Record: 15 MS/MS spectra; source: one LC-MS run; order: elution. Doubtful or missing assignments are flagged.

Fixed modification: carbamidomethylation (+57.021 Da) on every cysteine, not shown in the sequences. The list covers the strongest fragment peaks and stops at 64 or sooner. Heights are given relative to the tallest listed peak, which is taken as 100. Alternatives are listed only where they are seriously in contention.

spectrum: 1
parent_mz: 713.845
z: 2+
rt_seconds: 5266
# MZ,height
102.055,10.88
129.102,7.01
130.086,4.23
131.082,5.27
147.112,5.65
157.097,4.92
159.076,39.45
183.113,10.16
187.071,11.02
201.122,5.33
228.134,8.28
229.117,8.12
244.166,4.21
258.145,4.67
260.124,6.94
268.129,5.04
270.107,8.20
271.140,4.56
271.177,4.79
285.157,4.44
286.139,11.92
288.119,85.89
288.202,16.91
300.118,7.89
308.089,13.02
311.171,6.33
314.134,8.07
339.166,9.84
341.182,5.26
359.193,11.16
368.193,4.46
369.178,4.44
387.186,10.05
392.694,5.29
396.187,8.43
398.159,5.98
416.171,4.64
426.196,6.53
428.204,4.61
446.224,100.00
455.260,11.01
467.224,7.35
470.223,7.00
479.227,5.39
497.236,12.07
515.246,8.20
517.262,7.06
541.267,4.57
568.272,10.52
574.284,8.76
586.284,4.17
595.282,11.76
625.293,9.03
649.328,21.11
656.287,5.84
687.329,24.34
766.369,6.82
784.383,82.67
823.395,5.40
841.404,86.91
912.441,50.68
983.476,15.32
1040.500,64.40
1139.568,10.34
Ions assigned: y1 +K = 147.112, y4 +P[+15.9949]GE = 446.224, y5 +A = 517.262, y6 +G = 574.284, y7 +P[+15.9949] = 687.329, y8 +P = 784.383, y8++ = 392.694, y9 +G = 841.404, y10 +A = 912.441, y11 +A = 983.476, y12 +G = 1040.500, y13 +V = 1139.568, b2 +TG = 159.076, b3 +E = 288.119, b4 +V = 387.186, b6 +GA = 515.246, b7 +A = 586.284, y1-H2O = 129.102, y1-NH3 = 130.086, y2-H2O = 258.145, y8-H2O = 766.369, y9-H2O = 823.395, b3-H2O = 270.107, b4-H2O = 369.178, b5-H2O = 426.196, b6-H2O = 497.236, b7-H2O = 568.272, b8-H2O = 625.293, a2 = 131.082, a3 = 260.124, a4 = 359.193, internal VG = 157.097, internal GE = 187.071, internal EV-CO = 201.122, internal VGA = 228.134, internal EV = 229.117, internal GPP[+15.9949] = 268.129, internal GEV = 286.139, internal P[+15.9949]GE = 300.118, internal AGPP[+15.9949] = 339.166, imm E = 102.055
Assignment: TGEVGAAGPP[+15.9949]GAP[+15.9949]GEK [0.75]
Observed mass: 1425.675 Da

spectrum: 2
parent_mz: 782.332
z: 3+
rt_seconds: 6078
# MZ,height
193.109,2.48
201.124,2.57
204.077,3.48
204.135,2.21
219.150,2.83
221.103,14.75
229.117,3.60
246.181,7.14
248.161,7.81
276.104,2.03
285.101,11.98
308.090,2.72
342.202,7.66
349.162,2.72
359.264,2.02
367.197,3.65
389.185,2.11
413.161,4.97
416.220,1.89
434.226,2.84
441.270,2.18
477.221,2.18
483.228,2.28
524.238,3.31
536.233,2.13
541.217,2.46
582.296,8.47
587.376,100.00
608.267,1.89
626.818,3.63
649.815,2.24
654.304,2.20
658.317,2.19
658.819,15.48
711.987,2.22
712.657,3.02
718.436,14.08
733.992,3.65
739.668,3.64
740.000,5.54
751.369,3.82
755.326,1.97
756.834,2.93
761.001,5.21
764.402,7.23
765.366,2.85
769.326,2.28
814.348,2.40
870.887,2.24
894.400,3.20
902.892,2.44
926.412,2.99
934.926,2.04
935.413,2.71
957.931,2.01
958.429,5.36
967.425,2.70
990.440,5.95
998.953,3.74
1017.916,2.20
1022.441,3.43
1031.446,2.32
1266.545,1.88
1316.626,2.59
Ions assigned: y2 +TK = 248.161, y14++ = 902.892, b2 +M[+15.9949]H = 285.101, b3 +Q = 413.161, b4 +Q = 541.217, b5 +I = 654.304, b6 +D = 769.326, b8 +M[+31.9898]V = 1031.446, y16-NH3++ = 1022.441, b2-CH4SO = 221.103, b3-CH4SO = 349.162, b4-CH4SO = 477.221, b8-CH4SO = 967.425, parent-CH4SO+++ = 761.001
Assignment: M[+15.9949]HQQIDM[+31.9898]VDEQRYDMETK [0.25]; M[+15.9949]HQQIDMVDEQRYDM[+31.9898]ETK [0.10]
These differ only in where the modification sits.
Observed mass: 2343.974 Da

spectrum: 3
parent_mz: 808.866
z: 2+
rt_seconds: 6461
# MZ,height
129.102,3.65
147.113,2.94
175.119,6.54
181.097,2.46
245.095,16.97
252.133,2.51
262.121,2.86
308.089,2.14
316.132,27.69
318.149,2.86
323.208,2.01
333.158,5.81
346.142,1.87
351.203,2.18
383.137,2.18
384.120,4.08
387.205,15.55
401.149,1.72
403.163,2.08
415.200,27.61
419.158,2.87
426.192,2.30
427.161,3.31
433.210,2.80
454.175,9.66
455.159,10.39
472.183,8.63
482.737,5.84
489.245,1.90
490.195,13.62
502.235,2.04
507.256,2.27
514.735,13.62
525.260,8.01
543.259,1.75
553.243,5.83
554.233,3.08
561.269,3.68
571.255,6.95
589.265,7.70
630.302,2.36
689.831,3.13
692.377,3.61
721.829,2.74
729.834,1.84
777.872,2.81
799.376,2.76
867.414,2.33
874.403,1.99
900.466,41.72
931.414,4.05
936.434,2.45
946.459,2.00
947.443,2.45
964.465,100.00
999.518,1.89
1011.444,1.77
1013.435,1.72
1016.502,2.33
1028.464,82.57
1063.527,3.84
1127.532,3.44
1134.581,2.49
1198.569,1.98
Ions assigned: y1 +R = 175.119, y6 = 630.302, y9 +GPM[+15.9949] = 931.414, y10 +P = 1028.464, y10++ = 514.735, y11 +V = 1127.532, y12 +A = 1198.569, y14++ +PM[+15.9949] = 721.829, b4 = 419.158, b5 +A = 490.195, b6 +V = 589.265, y9-CH4SO = 867.414, y10-CH4SO = 964.465, y10-NH3 = 1011.444, y10-CH4SO++ = 482.737, y11-CH4SO = 1063.527, y14-CH4SO++ = 689.831, b4-H2O = 401.149, b5-H2O = 472.183, b6-H2O = 571.255, a6 = 561.269, internal PGP = 252.133, internal PM[+15.9949]A = 316.132, internal M[+15.9949]AV = 318.149, internal VPGP = 351.203, internal SPM[+15.9949]A = 403.163, internal PM[+15.9949]AV = 415.200
Assignment: SSPM[+15.9949]AVPGPM[+15.9949]GP[+15.9949]MGPR [0.45]; SSPM[+15.9949]AVPGPM[+15.9949]GPM[+15.9949]GPR [0.15]
These differ only in where the modification sits.
Observed mass: 1615.717 Da

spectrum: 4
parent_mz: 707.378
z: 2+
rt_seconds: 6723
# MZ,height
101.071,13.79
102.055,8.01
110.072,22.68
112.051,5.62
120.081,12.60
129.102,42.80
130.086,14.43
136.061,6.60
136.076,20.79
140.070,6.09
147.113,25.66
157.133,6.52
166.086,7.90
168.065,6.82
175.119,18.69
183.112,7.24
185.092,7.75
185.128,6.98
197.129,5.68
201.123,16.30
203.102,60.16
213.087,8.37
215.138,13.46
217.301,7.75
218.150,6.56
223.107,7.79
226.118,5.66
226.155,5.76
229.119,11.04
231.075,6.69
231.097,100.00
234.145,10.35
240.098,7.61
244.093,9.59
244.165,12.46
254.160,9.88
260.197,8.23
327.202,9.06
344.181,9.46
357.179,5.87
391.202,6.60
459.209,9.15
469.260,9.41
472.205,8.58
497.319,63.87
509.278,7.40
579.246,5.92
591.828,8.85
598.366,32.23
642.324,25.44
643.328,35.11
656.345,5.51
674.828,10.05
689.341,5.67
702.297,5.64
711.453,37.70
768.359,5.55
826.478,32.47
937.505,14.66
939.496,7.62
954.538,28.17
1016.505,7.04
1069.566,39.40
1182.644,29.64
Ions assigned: y1 +K = 147.113, y2 +P = 244.165, y4 +PR = 497.319, y5 +T = 598.366, y6 +L = 711.453, y7 +D = 826.478, y8 +Q = 954.538, y9 +D = 1069.566, y10 +L = 1182.644, y10++ = 591.828, y11++ +E = 656.345, b2 +TE = 231.097, b3 +L = 344.181, b4 +D = 459.209, b6 +QD = 702.297, y1-H2O = 129.102, y1-NH3 = 130.086, y2-H2O = 226.155, y8-NH3 = 937.505, y8-NH3++ = 469.260, b2-H2O = 213.087, a2 = 203.102, internal LT-H2O = 197.129, internal LD-CO = 201.123, internal LT = 215.138, internal LD = 229.119, internal DQ = 244.093, internal PR = 254.160, internal LDQ = 357.179, internal LDQD = 472.205, imm Q = 101.071, imm E = 102.055
Assignment: TELDQDLTPRPK as its M+1 isotope [0.99]
Chemical formula: C60H101N17O22
Backbone bonds with an ion: 10 of 11
Organism: Danio rerio
Observed mass: 1412.741 Da (M+1 peak)

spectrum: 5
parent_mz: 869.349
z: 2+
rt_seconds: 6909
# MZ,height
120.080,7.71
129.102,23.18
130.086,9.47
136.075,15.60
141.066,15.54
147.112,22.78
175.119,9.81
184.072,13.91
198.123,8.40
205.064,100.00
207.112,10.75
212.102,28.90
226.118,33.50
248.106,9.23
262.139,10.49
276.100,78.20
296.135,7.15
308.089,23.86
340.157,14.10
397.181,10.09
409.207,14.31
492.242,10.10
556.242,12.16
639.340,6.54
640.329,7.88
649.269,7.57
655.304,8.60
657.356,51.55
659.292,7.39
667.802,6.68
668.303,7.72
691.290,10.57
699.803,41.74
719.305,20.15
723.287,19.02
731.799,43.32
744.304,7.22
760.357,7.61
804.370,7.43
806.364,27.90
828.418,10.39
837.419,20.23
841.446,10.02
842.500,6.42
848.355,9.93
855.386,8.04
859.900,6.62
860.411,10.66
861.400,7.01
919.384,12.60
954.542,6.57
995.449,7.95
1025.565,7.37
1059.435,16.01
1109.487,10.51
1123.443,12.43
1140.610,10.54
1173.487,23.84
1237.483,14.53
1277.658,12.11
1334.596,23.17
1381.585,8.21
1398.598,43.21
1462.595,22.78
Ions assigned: y1 +K = 147.112, y2 +D = 262.139, y3 +F = 409.207, y9 = 1123.443, y10 +N = 1237.483, y12 +PQ = 1462.595, y12++ = 731.799, b2 +M[+15.9949]G = 205.064, b3 +A = 276.100, y1-H2O = 129.102, y1-NH3 = 130.086, y12-NH3++ = 723.287, b2-CH4SO = 141.066, b3-CH4SO = 212.102, a3 = 248.106, internal GAP = 226.118, internal PQNG = 397.181, imm F = 120.080, imm Y = 136.075
Assignment: M[+15.9949]GAPQNGM[+31.9898]AEYMFDK [0.55]; M[+15.9949]GAPQNGMAEYM[+31.9898]FDK [0.30]
These differ only in where the modification sits.
Organism: Danio rerio
Observed mass: 1736.683 Da

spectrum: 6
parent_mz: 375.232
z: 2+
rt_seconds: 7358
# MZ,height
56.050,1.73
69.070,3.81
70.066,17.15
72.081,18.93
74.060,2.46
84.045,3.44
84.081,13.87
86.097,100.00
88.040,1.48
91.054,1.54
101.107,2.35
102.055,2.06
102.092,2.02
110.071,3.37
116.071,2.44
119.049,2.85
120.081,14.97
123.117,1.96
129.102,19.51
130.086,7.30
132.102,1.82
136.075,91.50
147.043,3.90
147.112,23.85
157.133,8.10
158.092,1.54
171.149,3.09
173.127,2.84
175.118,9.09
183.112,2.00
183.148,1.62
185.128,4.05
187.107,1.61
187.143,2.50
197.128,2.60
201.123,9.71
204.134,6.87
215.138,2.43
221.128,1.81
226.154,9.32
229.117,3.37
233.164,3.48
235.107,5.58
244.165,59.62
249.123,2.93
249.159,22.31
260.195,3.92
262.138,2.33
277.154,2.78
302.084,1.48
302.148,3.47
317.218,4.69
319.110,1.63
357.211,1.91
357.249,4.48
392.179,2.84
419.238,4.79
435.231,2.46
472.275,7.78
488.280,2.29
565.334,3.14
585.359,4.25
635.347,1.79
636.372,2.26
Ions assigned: y1 +K = 147.112, y2 +L = 260.195, y3 +G = 317.218, y5 +TF = 565.334, y6 +A = 636.372, b2 +IA = 185.128, y1-H2O = 129.102, y1-NH3 = 130.086, a2 = 157.133, imm T = 74.060, imm K-NH3 = 84.081, imm L/I = 86.097, imm K = 101.107, imm F = 120.081
Assignment: IATFGLK [0.55]; IATFLGK [0.05]; LATFIGK [0.05]
Observed mass: 748.449 Da

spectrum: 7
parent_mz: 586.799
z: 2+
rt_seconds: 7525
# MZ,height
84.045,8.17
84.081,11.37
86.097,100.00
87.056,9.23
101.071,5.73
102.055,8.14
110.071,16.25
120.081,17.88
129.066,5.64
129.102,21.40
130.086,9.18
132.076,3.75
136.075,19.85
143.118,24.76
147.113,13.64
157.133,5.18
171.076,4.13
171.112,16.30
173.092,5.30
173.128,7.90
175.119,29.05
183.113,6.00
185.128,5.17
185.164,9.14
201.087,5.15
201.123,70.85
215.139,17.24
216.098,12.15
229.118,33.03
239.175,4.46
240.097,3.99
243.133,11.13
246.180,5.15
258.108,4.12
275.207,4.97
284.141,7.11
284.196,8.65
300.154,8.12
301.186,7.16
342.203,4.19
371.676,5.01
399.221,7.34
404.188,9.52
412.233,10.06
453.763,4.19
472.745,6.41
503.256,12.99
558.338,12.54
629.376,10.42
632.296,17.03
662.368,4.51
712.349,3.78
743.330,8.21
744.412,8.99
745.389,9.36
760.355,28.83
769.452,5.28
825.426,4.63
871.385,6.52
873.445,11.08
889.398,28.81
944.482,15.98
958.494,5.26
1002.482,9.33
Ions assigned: y1 +R = 175.119, y3 +ND = 404.188, y4 +V = 503.256, y5 +E = 632.296, y6 +Q = 760.355, y7 +E = 889.398, y8 +L = 1002.482, b2 +GL = 171.112, b3 +L = 284.196, y6-NH3 = 743.330, y6-H2O++ = 371.676, y7-H2O = 871.385, a2 = 143.118, imm E-H2O = 84.045, imm L/I = 86.097, imm N = 87.056, imm Q = 101.071, imm E = 102.055
Assignment: GLLEQEVNDR [0.99]
Chemical formula: C48H81N15O19
Backbone bonds with an ion: 7 of 9
Organism: Danio rerio
Observed mass: 1171.583 Da

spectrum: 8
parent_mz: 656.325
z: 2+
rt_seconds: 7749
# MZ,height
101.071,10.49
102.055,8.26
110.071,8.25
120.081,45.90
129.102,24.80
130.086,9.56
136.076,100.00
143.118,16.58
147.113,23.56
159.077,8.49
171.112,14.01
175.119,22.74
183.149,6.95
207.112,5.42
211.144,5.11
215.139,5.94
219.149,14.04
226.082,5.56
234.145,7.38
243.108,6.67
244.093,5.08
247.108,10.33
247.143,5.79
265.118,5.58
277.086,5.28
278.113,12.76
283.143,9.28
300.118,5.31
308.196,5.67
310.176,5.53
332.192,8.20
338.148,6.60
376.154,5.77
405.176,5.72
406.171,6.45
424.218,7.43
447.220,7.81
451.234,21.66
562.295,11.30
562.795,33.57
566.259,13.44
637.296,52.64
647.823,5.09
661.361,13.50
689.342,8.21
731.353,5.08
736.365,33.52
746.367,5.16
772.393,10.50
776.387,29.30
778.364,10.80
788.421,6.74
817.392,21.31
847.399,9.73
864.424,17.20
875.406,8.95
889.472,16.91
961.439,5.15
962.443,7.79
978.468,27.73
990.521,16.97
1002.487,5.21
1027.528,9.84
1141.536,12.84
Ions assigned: y1 +R = 175.119, y2 +M[+31.9898] = 338.148, y3 +I = 451.234, y4 +D = 566.259, y5 +A = 637.296, y6 +V = 736.365, y7 +Q = 864.424, y8 +N = 978.468, y9 +Y = 1141.536, b2 +VA = 171.112, y7-NH3 = 847.399, y8-NH3 = 961.439, a2 = 143.118, internal YNQ = 406.171, imm Q = 101.071, imm Y = 136.076
Assignment: VAYNQVADIM[+31.9898]R [0.90]
Chemical formula: C55H90N16O19S
Backbone bonds with an ion: 9 of 10
Organism: Danio rerio
Observed mass: 1310.635 Da

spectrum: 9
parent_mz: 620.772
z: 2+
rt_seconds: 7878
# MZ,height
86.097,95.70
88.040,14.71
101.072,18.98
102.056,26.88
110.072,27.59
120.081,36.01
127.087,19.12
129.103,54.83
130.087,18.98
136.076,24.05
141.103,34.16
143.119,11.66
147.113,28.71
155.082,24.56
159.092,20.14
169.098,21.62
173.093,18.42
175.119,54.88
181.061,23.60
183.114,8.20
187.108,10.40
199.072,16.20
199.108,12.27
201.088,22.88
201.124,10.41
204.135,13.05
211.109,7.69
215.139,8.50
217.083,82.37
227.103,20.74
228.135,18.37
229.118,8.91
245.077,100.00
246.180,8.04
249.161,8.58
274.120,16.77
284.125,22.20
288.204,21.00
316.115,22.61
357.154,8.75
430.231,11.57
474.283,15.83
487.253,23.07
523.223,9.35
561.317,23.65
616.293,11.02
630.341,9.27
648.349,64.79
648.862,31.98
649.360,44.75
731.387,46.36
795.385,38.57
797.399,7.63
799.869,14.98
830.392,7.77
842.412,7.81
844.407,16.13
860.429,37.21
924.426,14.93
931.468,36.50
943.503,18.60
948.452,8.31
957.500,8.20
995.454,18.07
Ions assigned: y1 +R = 175.119, y2 +I = 288.204, y3 +W = 474.283, y4 +S = 561.317, y5 +S = 648.349, y6 +M[+15.9949] = 795.385, y7 +E = 924.426, b2 +DE = 245.077, b3 +A = 316.115, y5-H2O = 630.341, y6-CH4SO = 731.387, y7-CH4SO = 860.429, y8-CH4SO = 931.468, a1 = 88.040, a2 = 217.083, imm L/I = 86.097, imm E = 102.056, imm W = 159.092
Assignment: DEAEM[+15.9949]SSWIR as its M+1 isotope [0.99]
Chemical formula: C51H78N14O20S
Backbone bonds with an ion: 8 of 9
Organism: Danio rerio
Observed mass: 1239.529 Da (M+1 peak)

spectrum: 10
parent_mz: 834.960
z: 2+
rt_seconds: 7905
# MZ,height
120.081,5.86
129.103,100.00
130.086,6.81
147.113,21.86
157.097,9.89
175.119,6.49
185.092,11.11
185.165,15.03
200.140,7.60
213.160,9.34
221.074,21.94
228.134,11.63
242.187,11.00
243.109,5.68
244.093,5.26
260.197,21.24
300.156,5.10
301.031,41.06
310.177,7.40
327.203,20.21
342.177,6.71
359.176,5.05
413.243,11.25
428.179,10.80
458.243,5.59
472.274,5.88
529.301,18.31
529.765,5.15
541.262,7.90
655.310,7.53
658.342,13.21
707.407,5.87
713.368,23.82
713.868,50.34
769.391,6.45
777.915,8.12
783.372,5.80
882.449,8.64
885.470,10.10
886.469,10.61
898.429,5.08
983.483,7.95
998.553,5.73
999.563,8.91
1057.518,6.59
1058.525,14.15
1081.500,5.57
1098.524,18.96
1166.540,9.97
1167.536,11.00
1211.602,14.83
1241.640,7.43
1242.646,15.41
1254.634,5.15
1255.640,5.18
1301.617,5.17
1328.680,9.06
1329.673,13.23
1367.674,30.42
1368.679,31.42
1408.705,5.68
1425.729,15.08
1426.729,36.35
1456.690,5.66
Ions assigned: y1 +K = 147.113, y2 +I = 260.197, y4 +PD = 472.274, y5 +G = 529.301, y6 +E = 658.342, y8 +NI = 885.470, y9 +I = 998.553, y12 +GGE = 1241.640, y13 +S = 1328.680, y14 +P = 1425.729, y14++ = 713.368, b2 +LK = 242.187, y1-H2O = 129.103, y1-NH3 = 130.086, y14-NH3 = 1408.705, internal GGE = 244.093, internal GEI = 300.156, internal PSGGE = 428.179, internal PSGGEI = 541.262, y14++ M+1 = 713.868, y8 M+1 = 886.469, y9 M+1 = 999.563, y12 M+1 = 1242.646, y13 M+1 = 1329.673, y14 M+1 = 1426.729
Assignment: LKPSGGEINIEGPDIK as its M+2 isotope [0.99]
Chemical formula: C73H123N19O25
Backbone bonds with an ion: 10 of 15
Organism: Danio rerio
Observed mass: 1667.905 Da (M+2 peak)

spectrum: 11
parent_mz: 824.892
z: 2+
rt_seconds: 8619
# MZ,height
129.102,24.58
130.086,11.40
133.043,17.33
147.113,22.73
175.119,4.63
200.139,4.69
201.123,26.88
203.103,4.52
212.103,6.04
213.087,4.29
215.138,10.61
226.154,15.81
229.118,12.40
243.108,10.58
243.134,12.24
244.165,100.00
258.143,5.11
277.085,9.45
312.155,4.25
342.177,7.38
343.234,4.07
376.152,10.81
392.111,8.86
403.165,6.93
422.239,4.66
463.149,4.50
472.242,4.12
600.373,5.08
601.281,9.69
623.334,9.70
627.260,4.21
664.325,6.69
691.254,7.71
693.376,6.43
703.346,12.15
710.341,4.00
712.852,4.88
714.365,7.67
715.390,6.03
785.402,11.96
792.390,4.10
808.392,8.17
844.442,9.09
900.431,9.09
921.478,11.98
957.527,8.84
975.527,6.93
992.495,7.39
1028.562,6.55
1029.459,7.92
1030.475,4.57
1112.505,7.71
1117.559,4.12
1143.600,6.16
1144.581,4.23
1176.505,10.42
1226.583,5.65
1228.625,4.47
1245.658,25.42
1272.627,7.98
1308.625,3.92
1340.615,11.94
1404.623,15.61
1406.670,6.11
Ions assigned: y1 +K = 147.113, y2 +P = 244.165, y5 +KLD = 600.373, y6 +D = 715.390, y7 +E = 844.442, y8 +I = 957.527, y9 +A = 1028.562, y10 +D = 1143.600, y11 +E = 1272.627, y12++ +M[+15.9949] = 710.341, b2 +DI = 229.118, b3 +M[+15.9949] = 376.152, b6 +EDA = 691.254, b10 = 1176.505, b12 +LD = 1404.623, y1-H2O = 129.102, y1-NH3 = 130.086, y2-H2O = 226.154, b3-CH4SO = 312.155, b6-CH4SO = 627.260, b10-CH4SO = 1112.505, b12-CH4SO = 1340.615, a2 = 201.123, parent-CH4SO++ = 792.390, internal DP = 213.087, internal IE-CO = 215.138, internal IE = 243.134, internal M[+15.9949]E = 277.085, internal M[+15.9949]ED = 392.111, internal M[+15.9949]EDA = 463.149, internal DKLD = 472.242
Assignment: DIM[+15.9949]EDAIEDKLDPK as its M+1 isotope [0.99]
Chemical formula: C69H114N16O28S
Backbone bonds with an ion: 11 of 13
Organism: Danio rerio
Observed mass: 1647.769 Da (M+1 peak)

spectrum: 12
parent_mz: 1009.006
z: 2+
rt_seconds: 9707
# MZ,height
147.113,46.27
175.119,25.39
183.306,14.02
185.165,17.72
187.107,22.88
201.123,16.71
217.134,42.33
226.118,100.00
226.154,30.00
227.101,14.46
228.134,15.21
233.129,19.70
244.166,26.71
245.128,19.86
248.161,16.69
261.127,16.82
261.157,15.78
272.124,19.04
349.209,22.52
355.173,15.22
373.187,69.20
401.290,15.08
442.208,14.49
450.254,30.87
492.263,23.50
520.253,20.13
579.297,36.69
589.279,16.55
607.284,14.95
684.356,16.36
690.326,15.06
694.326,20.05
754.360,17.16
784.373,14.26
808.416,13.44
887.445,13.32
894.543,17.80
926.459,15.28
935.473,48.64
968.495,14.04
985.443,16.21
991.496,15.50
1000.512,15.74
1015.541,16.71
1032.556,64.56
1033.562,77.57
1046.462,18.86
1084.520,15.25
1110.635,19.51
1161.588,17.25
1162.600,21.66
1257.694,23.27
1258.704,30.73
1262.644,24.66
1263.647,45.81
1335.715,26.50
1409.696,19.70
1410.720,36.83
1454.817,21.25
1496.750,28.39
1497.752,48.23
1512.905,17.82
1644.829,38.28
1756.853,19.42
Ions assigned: y1 +K = 147.113, y2 +T = 248.161, y3 +T = 349.209, y4 +T = 450.254, y5 +E = 579.297, y6 +D = 694.326, y9 +PKL = 1032.556, y10 +E = 1161.588, y11 +T = 1262.644, y12 +F = 1409.696, y13 +S = 1496.750, b2 +FP = 245.128, b3 +Q = 373.187, b4 +F = 520.253, b5 +S = 607.284, b6 +F = 754.360, y9-NH3 = 1015.541, b3-H2O = 355.173, b5-H2O = 589.279, b16-H2O++ = 926.459, a2 = 217.134, a4 = 492.263, internal PKLDET = 684.356, y9 M+1 = 1033.562, y10 M+1 = 1162.600, y11 M+1 = 1263.647, y13 M+1 = 1497.752
Assignment: FPQFSFTEPKLDETTTK as its M+1 isotope [0.99]
Chemical formula: C93H138N20O30
Backbone bonds with an ion: 13 of 16
Organism: Danio rerio
Observed mass: 2015.997 Da (M+1 peak)

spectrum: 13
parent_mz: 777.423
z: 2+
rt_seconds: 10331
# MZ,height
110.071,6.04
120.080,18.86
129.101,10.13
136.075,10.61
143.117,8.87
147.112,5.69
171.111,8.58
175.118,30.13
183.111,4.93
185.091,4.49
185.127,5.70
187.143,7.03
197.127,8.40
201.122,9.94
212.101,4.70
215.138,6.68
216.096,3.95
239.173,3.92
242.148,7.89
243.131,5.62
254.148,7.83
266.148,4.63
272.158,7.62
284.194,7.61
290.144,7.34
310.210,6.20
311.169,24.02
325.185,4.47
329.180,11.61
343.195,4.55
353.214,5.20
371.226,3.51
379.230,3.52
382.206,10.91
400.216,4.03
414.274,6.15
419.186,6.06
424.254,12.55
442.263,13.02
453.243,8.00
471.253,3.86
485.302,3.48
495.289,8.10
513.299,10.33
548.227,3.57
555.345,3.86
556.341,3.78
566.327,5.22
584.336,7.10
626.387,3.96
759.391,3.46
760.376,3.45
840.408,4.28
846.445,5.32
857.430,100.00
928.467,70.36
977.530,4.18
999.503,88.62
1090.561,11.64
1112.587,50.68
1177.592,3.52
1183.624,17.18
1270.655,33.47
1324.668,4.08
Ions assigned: y1 +R = 175.118, y2 +D = 290.144, y3 +E = 419.186, y4 +E = 548.227, y6 +VL = 760.376, y7 +P = 857.430, y8 +A = 928.467, y9 +A = 999.503, y10 +L = 1112.587, y11 +A = 1183.624, y12 +S = 1270.655, b2 +GL = 171.111, b3 +I = 284.194, b4 +S = 371.226, b5 +A = 442.263, b6 +L = 555.345, b7 +A = 626.387, y7-NH3 = 840.408, b4-H2O = 353.214, b5-H2O = 424.254, a2 = 143.117, internal IS-H2O = 183.111, internal AL = 185.127, internal PV = 197.127, internal IS = 201.122, internal LE-CO = 215.138, internal LE = 243.131, internal ISA-H2O = 254.148, internal ISA = 272.158, internal PVL = 310.210, internal SALA = 343.195
Assignment: GLISALAAPVLEEDR [0.90]
Chemical formula: C68H116N18O23
Backbone bonds with an ion: 12 of 14
Organism: Danio rerio
Observed mass: 1552.831 Da

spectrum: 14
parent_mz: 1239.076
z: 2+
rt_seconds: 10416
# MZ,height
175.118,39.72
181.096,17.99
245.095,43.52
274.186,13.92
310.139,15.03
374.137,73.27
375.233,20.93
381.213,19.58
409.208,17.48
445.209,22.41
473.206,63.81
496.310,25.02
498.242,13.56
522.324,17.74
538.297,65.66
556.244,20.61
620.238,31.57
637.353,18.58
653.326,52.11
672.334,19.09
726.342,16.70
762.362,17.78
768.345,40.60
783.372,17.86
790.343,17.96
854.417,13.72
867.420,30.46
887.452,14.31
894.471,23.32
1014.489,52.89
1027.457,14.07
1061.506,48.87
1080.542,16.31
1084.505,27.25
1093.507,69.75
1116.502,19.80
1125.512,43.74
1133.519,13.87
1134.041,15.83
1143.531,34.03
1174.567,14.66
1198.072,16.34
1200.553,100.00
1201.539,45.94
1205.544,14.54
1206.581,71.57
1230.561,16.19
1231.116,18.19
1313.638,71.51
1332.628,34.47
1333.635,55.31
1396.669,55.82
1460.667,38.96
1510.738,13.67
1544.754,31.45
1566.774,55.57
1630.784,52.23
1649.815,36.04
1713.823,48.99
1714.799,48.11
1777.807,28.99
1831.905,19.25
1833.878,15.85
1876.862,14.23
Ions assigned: y1 +R = 175.118, y2 +V = 274.186, y3 +T = 375.233, y4 +Y = 538.297, y5 +D = 653.326, y6 +D = 768.345, y7 +V = 867.420, y8 +F = 1014.489, y9 +E = 1143.531, y10 +G = 1200.553, y11 +L = 1313.638, y12 +M[+15.9949] = 1460.667, y14 +GL = 1630.784, y19++ = 1125.512, y12-CH4SO = 1396.669, y14-CH4SO = 1566.774, y19-CH4SO++ = 1093.507, y19-H2O++ = 1116.502, parent-NH3++ = 1230.561, internal PMEVM[+31.9898] = 620.238
Assignment: AGVPMEVM[+31.9898]GLM[+15.9949]LGEFVDDYTVR [0.85]
Chemical formula: C107H169N25O36S3
Backbone bonds with an ion: 14 of 21
Organism: Danio rerio
Observed mass: 2476.137 Da

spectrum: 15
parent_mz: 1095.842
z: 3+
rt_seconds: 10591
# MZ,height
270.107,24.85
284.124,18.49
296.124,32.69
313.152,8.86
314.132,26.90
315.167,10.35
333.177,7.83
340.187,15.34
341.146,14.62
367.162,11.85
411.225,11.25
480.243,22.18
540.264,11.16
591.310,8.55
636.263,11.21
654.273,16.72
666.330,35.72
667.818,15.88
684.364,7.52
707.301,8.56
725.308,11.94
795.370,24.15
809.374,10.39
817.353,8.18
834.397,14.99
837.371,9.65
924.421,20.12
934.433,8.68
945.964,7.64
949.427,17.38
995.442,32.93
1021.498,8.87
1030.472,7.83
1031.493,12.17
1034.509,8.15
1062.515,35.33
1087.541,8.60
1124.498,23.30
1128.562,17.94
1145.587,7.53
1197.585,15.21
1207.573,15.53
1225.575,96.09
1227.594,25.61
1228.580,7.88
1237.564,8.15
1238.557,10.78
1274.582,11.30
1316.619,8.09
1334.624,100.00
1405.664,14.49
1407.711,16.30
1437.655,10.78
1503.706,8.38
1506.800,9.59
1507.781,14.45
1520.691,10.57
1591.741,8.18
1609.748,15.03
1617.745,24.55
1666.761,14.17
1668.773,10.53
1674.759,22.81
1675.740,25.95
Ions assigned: y3 +EGK = 333.177, y4 +F = 480.243, y5 +W = 666.330, y6 +E = 795.370, y7 +E = 924.421, y8 +A = 995.442, y9 +E = 1124.498, y10 +L = 1237.564, y11 +P = 1334.624, y11++ = 667.818, y12 +A = 1405.664, y13 +D = 1520.691, y14 +P = 1617.745, y14++ = 809.374, y15 +G = 1674.759, b5 = 591.310, b7 +QD = 834.397, b8 +D = 949.427, b9 +L = 1062.515, b10 +Y = 1225.575, b12 +PD = 1437.655, b14 +TA = 1609.748, b15 +G = 1666.761, y3-H2O = 315.167, y11-H2O = 1316.619, b3-H2O = 313.152, b3-NH3 = 314.132, b10-H2O = 1207.573, b14-H2O = 1591.741, a10 = 1197.585, internal GPD = 270.107, internal PDA = 284.124, internal PLE = 340.187, internal AGPD = 341.146, internal APLE = 411.225, internal PLEAE = 540.264, y10 M+1 = 1238.557
Assignment: KSDLFQDDLYPDTAGPDAPLEAEEWFEGK as its M+2 isotope [0.99]
Chemical formula: C148H211N33O52
Backbone bonds with an ion: 19 of 28
Organism: Danio rerio
Observed mass: 3284.504 Da (M+2 peak)

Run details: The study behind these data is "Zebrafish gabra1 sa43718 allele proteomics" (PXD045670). The sample comes from Danio rerio. Proteomics of whole brain homogenates from zebrafish larvae carrying the gabra1 sa43718 nonsense allele compared with wildtype siblings. Pools of nine brains per genotype with two biological replicates were analysed to find proteins with abnormal expression after loss of gabra1 function. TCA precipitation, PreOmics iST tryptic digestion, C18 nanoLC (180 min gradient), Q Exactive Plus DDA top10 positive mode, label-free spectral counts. The sample was digested using trypsin.